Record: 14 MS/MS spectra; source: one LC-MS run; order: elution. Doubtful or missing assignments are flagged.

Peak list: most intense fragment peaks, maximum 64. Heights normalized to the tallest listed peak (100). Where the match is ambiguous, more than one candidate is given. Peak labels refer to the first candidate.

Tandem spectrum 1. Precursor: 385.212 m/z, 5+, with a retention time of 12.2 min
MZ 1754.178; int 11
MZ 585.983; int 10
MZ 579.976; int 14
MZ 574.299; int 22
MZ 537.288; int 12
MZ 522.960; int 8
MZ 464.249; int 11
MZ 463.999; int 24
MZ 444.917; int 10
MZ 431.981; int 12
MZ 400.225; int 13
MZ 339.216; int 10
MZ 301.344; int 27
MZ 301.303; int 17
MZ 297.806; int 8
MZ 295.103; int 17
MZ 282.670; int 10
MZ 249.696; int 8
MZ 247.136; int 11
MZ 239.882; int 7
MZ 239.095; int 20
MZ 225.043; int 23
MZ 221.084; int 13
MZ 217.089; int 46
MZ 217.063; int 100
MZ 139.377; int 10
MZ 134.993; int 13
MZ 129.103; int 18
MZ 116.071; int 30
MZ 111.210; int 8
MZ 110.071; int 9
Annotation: no assignments
Peptide call: unassigned
Measured neutral mass: 1921.024 Da

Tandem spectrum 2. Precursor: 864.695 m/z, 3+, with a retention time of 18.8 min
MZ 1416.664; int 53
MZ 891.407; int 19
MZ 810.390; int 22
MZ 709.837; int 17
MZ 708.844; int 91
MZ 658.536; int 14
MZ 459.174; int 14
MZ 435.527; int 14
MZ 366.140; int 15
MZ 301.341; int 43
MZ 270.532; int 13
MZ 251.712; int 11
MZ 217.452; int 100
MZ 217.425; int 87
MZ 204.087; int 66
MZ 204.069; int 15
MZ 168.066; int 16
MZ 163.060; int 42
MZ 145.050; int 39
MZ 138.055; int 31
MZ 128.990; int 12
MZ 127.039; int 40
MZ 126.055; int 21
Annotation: no assignments
Peptide call: no reliable match
Measured neutral mass: 2591.063 Da

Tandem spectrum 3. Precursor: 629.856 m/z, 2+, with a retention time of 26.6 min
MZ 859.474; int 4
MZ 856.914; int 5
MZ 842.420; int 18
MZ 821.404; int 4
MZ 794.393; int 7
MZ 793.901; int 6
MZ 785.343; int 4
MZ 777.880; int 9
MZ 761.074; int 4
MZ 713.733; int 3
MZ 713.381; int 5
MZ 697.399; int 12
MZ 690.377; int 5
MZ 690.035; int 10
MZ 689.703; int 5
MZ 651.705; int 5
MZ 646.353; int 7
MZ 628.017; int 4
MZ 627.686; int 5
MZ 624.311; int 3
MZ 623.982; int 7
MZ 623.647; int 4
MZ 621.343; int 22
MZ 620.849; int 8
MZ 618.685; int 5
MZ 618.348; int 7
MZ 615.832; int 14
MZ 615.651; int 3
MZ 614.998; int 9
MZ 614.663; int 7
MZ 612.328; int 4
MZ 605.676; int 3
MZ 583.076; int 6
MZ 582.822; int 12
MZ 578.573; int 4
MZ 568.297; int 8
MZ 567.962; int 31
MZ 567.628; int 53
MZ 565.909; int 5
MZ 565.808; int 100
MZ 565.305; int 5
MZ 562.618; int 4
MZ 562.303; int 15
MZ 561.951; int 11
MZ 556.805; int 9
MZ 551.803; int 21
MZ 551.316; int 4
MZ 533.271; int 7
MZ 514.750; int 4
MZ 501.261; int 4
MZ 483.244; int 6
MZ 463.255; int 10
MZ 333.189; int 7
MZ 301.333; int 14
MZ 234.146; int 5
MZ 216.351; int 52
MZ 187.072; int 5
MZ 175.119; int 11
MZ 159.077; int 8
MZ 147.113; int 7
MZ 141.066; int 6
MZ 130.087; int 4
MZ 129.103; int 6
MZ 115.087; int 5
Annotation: no assignments
Peptide call: unidentified
Measured neutral mass: 1257.697 Da

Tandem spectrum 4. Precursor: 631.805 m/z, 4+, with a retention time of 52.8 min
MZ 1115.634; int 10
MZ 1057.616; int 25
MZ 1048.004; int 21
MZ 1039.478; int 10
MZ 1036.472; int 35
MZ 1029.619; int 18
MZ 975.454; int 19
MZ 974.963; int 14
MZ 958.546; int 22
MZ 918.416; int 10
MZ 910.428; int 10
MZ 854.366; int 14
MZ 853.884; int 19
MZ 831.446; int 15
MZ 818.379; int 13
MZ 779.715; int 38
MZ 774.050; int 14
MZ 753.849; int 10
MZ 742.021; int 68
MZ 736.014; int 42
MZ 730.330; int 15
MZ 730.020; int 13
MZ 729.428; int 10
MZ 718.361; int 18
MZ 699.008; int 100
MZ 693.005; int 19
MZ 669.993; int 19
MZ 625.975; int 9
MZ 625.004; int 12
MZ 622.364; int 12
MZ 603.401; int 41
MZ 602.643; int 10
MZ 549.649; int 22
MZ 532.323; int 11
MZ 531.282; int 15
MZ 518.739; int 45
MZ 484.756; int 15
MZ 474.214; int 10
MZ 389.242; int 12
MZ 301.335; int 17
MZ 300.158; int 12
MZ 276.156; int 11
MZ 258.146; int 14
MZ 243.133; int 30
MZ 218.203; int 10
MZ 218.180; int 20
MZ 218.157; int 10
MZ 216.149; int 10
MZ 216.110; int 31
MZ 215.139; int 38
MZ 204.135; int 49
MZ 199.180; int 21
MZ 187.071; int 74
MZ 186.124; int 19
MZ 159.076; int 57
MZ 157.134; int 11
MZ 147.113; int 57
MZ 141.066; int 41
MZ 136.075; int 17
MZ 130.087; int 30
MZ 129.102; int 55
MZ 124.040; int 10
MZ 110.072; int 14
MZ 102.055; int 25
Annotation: no assignments
Peptide call: not identified
Measured neutral mass: 2523.191 Da

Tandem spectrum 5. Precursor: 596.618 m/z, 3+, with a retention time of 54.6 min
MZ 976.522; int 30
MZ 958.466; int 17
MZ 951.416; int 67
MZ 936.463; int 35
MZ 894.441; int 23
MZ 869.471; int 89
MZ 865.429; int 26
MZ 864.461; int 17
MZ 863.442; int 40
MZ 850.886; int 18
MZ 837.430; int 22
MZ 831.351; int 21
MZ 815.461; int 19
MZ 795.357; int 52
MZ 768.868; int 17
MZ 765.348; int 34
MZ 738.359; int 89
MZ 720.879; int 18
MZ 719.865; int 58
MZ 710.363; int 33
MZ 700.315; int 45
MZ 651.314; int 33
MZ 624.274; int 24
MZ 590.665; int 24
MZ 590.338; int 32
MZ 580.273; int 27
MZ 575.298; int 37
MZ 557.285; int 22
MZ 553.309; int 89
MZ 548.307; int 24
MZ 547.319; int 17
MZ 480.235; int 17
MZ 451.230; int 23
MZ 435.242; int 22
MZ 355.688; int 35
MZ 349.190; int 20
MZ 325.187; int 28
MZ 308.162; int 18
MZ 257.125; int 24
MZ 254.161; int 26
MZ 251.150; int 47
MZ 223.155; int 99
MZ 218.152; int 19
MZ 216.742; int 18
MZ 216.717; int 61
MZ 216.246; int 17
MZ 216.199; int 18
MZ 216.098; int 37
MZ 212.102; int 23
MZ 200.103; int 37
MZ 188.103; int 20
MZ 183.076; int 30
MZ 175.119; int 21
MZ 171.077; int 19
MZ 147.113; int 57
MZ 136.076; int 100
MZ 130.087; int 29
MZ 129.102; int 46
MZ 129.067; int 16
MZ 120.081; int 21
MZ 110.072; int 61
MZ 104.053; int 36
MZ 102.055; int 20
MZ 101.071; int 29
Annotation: imm(Y) (136.076), b6 (738.359), y8 (951.416), b5 (575.298), imm(M) (104.053), y6 (765.348), a6 (710.363), y5 (651.314), y4 (580.273), y3 (451.230), b5-H2O (557.285), b7 (837.430), y1 (175.119), imm(F) (120.081), imm(E) (102.055)
Peptide call: RMISSYVGENAEFER
ID confidence: 99%
Chemical formula: C76H118N22O26S | Backbone bonds with an ion: 8 of 14 | Protein match: Succinyl-CoA:3-ketoacid coenzyme A transferase 1, mitochondrial (Oxct1, Q9D0K2) | Measured neutral mass: 1786.832 Da

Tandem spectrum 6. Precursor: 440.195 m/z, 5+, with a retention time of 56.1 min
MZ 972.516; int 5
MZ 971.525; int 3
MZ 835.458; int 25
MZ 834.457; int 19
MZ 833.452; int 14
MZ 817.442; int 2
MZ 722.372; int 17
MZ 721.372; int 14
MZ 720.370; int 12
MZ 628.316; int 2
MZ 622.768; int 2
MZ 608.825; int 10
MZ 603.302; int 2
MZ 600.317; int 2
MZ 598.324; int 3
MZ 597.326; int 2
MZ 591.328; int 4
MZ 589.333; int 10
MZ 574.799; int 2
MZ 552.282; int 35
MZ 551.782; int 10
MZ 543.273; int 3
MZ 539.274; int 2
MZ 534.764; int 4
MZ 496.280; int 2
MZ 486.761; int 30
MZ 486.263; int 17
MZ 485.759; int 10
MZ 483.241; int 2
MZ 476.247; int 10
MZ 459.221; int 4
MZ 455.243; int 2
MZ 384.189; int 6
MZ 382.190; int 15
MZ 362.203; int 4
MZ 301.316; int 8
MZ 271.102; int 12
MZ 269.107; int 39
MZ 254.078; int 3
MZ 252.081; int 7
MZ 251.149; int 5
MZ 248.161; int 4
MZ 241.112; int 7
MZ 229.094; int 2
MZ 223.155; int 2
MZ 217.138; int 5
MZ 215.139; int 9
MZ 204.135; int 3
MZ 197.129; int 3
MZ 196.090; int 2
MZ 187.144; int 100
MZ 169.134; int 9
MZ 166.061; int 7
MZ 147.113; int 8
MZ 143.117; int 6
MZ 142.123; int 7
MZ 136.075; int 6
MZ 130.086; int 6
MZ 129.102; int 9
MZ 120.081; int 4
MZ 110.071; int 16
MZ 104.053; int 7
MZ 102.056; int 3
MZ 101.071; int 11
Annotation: no assignments
Peptide call: none found
Measured neutral mass: 2195.939 Da
Part of the spectrum fits: TIMHLMINNTK, charge 3, m/z 439.23; its peaks: y1 (147.113), b2 (215.139), y2 (248.161), y3 (362.203), y4 (476.247), b4 (483.241), y5 (589.333), y6 (720.370), y7 (833.452)

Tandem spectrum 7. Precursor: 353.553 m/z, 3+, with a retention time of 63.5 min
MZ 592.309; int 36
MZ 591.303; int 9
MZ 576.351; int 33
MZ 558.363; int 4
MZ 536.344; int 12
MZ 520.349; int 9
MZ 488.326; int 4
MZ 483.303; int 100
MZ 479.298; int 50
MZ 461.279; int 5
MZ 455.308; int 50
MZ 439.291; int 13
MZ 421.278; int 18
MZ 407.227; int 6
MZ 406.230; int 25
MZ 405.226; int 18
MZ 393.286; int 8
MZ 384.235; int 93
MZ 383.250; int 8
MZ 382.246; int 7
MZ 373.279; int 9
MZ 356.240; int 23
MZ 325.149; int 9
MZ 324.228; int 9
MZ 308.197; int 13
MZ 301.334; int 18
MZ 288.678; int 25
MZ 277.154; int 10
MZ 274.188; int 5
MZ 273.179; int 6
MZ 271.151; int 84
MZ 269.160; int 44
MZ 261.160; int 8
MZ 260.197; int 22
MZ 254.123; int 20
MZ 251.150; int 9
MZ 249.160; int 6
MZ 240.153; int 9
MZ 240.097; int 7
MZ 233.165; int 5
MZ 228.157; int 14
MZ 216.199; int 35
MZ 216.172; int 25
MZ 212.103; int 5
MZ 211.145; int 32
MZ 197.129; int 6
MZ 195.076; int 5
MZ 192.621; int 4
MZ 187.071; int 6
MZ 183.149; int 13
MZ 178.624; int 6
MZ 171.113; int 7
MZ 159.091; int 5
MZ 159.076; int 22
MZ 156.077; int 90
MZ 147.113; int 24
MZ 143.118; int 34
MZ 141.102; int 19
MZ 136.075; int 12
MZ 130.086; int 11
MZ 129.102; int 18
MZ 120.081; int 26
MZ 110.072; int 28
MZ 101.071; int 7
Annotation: no assignments
Peptide call: no confident match
Measured neutral mass: 1057.637 Da

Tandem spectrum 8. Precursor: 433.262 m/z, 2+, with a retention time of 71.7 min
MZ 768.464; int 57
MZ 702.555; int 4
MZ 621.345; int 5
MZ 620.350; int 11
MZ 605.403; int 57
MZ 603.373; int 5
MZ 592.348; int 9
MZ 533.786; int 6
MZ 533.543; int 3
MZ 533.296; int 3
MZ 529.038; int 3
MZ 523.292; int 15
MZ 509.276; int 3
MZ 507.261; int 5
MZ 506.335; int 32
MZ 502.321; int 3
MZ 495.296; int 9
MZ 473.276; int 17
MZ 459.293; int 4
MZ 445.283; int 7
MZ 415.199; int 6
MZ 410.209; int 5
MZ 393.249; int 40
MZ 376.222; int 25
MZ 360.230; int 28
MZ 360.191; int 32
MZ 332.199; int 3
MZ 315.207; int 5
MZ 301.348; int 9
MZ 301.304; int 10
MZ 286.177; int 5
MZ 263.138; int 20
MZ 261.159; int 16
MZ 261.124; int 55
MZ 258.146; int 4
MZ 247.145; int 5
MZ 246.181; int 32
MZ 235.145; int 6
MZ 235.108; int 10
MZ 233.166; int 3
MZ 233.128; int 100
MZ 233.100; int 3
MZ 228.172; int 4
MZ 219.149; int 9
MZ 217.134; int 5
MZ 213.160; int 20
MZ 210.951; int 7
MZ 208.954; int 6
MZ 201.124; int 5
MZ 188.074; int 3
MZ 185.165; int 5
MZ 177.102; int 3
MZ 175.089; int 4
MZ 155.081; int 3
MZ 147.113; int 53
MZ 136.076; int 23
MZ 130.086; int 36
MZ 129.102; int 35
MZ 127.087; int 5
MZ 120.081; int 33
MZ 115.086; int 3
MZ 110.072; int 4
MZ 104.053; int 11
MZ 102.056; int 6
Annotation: no assignments
Peptide call: unassigned
Measured neutral mass: 864.509 Da

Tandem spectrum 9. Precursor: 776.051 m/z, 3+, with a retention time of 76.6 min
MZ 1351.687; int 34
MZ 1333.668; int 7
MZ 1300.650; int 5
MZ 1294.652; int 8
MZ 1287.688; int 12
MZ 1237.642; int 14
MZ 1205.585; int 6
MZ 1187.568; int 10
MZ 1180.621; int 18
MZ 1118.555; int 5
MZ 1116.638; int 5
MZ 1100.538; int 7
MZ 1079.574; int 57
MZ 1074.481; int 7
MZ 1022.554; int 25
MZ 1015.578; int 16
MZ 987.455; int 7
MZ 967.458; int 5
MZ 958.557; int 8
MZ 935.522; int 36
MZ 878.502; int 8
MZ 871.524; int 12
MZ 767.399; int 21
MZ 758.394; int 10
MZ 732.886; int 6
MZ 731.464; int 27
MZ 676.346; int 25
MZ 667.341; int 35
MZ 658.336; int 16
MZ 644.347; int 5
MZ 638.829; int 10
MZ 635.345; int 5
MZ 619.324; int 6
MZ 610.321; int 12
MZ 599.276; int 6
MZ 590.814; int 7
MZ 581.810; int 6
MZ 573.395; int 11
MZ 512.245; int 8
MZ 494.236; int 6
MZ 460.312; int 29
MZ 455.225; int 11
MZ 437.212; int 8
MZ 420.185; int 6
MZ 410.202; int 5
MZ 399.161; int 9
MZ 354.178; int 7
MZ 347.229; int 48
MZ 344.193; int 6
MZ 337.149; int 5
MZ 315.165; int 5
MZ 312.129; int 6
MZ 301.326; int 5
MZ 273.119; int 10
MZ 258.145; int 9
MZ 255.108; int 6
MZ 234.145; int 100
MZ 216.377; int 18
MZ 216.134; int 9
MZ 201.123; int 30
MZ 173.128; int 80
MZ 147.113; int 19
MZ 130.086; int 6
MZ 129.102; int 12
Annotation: no assignments
Peptide call: none found
Measured neutral mass: 2325.131 Da

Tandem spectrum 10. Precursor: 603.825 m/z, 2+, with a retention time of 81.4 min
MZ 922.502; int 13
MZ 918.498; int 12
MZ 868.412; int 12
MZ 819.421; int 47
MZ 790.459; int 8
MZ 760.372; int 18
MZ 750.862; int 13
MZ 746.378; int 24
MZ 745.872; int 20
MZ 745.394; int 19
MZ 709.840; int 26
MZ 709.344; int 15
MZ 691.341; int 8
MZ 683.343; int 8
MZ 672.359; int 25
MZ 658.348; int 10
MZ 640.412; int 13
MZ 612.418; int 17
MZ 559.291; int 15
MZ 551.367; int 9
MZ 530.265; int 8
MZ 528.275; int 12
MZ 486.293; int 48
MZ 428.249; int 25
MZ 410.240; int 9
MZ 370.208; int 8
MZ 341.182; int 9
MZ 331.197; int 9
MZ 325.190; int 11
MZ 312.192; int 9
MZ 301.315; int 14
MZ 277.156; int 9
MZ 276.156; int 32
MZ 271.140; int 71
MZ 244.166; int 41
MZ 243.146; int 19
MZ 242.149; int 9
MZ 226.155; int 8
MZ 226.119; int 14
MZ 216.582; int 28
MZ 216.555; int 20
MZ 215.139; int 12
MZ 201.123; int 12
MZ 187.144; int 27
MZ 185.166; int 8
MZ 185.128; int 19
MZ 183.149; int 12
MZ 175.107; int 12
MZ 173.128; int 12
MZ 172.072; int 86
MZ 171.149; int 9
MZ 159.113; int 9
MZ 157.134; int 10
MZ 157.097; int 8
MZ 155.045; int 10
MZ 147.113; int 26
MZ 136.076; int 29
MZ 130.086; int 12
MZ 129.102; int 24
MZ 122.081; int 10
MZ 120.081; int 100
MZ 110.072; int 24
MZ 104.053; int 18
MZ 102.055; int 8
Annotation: y2 (244.166), y1 (147.113), y4 (428.249), y1-H2O (129.102), y1-NH3 (130.086), y3 (331.197), y4-H2O (410.240), y2-H2O (226.155), b4 (370.208)
Peptide call: GSPKPSPQPSPK
ID confidence: 80%
Measured neutral mass: 1205.635 Da

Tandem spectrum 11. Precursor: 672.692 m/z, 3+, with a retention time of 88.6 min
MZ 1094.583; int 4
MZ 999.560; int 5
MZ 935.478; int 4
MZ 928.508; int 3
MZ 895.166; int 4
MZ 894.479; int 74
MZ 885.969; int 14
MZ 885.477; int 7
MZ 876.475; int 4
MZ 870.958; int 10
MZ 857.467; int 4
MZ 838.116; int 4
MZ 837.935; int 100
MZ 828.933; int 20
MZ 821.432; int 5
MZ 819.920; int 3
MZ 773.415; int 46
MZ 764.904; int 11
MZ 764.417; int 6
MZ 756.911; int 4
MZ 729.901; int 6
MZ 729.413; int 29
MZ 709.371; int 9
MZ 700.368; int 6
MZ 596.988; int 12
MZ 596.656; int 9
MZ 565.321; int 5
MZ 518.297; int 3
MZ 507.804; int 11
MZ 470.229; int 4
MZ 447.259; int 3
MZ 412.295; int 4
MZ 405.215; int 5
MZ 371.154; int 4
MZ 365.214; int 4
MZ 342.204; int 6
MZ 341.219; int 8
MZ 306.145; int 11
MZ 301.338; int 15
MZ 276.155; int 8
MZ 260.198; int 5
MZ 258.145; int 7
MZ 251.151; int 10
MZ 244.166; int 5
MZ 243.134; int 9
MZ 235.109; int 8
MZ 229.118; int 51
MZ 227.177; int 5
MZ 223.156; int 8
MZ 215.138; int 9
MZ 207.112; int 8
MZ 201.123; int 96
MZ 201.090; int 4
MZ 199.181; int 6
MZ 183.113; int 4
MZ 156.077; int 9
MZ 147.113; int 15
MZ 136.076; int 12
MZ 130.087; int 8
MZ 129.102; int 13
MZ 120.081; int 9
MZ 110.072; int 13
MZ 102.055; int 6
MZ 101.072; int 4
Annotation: y14 2+ (837.935), a2 (201.123), y15 2+ (894.479), b2 (229.118), y13 2+ (773.415), y14-H2O 2+ (828.933), y1 (147.113), y15-NH3 2+ (885.969), y1-H2O (129.102), y15 3+ iso1 (596.988), y8 2+ (507.804), y13-NH3 2+ (764.904), b15 2+ (870.958), internal IE (243.134), internal IE-CO (215.138), y15 3+ (596.656), y2 (276.155), y1-NH3 (130.087), y2-H2O (258.145), y15-H2O 2+ (885.477), imm(E) (102.055), y13-H2O 2+ (764.417), b3 (342.204), internal LI-CO (199.181), y12 2+ (729.901), internal LI (227.177), y9 2+ (565.321), b16 2+ (935.478)
Peptide call: DLIESLSEDRARLLEEK
ID confidence: 99%
Chemical formula: C85H146N24O32 | Backbone bonds with an ion: 8 of 16 | Protein match: RB1-inducible coiled-coil protein 1 (Rb1cc1, Q9ESK9) | Measured neutral mass: 2015.054 Da

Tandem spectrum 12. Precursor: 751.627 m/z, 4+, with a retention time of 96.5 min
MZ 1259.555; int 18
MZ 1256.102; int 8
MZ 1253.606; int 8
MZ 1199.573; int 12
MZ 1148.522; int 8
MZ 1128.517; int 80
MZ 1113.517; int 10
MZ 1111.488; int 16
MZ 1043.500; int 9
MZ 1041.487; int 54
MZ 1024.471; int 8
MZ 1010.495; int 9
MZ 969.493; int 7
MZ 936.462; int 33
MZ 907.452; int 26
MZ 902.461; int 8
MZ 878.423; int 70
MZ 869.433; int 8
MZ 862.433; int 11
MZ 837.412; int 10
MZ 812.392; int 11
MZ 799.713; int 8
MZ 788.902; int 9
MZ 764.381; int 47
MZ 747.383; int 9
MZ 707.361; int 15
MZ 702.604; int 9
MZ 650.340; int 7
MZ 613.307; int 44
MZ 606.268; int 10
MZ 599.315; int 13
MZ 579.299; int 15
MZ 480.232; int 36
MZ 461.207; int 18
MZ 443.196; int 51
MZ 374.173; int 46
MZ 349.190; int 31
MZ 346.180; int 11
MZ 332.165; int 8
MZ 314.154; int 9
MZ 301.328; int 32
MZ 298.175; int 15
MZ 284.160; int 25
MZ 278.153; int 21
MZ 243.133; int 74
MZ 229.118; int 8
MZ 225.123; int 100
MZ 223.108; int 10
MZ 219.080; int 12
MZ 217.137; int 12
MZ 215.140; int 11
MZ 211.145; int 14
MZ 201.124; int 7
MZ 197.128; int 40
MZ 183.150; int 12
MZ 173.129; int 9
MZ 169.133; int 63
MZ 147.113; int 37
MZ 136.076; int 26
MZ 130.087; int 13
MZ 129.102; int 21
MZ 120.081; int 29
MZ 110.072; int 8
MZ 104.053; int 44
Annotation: no assignments
Peptide call: not identified
Measured neutral mass: 3002.479 Da

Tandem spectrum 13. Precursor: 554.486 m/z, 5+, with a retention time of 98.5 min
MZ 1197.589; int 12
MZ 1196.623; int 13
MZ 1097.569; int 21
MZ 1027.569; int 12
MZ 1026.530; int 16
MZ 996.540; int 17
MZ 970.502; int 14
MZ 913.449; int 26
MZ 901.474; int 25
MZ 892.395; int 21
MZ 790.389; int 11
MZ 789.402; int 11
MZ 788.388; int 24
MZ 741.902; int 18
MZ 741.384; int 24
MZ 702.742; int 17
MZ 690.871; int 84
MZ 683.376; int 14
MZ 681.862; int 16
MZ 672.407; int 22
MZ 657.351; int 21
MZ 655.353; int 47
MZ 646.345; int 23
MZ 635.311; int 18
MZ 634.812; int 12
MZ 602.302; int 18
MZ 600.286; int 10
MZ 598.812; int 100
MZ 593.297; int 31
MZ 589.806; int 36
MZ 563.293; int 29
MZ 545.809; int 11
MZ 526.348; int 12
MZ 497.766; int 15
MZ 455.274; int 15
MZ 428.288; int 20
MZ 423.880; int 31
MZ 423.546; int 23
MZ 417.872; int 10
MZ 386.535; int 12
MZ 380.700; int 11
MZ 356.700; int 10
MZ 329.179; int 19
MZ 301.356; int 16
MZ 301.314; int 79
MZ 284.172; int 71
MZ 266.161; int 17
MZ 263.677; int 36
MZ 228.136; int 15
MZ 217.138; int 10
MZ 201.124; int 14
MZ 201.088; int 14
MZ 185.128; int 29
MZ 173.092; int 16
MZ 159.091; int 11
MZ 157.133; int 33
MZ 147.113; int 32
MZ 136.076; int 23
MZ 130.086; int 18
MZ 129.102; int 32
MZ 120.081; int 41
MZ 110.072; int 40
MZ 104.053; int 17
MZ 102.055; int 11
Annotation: no assignments
Peptide call: unassigned
Measured neutral mass: 2767.394 Da

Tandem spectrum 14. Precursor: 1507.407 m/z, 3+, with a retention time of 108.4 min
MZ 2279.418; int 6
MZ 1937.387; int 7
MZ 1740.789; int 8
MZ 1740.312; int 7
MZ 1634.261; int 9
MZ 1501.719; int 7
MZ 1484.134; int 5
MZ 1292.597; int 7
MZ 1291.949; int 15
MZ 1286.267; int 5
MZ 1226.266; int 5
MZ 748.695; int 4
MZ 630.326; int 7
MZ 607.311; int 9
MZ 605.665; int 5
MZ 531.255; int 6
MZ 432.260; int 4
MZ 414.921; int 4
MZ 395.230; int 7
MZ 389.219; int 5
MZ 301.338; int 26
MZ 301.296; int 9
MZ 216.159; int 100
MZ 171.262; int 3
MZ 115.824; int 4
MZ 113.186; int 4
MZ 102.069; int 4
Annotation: no assignments
Peptide call: not identified
Measured neutral mass: 4519.199 Da

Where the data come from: Source organism: Mus musculus. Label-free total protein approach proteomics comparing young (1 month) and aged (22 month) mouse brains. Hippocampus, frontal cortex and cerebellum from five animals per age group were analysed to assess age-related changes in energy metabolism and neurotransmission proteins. Sample conditions: strain: C57BL/10J; extract: SDS lysate, MED FASP LysC and trypsin digest. For digestion, trypsin was used. Spectra from Q Exactive HF, fragmentation method HCD.